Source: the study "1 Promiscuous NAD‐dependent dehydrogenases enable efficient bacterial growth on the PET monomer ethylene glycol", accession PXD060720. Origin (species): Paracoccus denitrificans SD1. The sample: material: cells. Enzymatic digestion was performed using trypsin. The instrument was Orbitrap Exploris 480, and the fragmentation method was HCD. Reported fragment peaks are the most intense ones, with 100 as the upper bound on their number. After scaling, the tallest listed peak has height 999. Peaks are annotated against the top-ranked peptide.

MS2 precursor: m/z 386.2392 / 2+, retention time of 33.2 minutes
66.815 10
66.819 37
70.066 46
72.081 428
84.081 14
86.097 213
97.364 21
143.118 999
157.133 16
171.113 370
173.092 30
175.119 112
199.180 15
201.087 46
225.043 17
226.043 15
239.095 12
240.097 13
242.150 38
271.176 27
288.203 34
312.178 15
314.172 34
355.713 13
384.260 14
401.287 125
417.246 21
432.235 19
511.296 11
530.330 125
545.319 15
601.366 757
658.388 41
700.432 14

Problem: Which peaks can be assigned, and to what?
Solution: 72.081 = immonium V, 86.097 = immonium L/I, 143.118 = a2, 171.113 = b2, 173.092 = int AE-CO, 175.119 = y1, 201.087 = int AE, 242.150 = b3, 271.176 = y2-NH3, 288.203 = y2, 314.172 = int AEL, 384.260 = y3-NH3, 401.287 = y3, 530.330 = y4, 601.366 = y5, 700.432 = y6

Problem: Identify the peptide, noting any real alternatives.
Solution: AVAELIR (fairly high)

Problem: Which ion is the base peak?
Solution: m/z 143.118 corresponds to a2, i.e. the first 2 residues (AV), charge 1+, minus CO.

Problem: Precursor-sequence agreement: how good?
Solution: Calculated m/z: 386.2398; error: -1.5 ppm.

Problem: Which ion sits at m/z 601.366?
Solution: mz=601.366; ion=y5; description=the last 5 residues (AELIR), charge 1+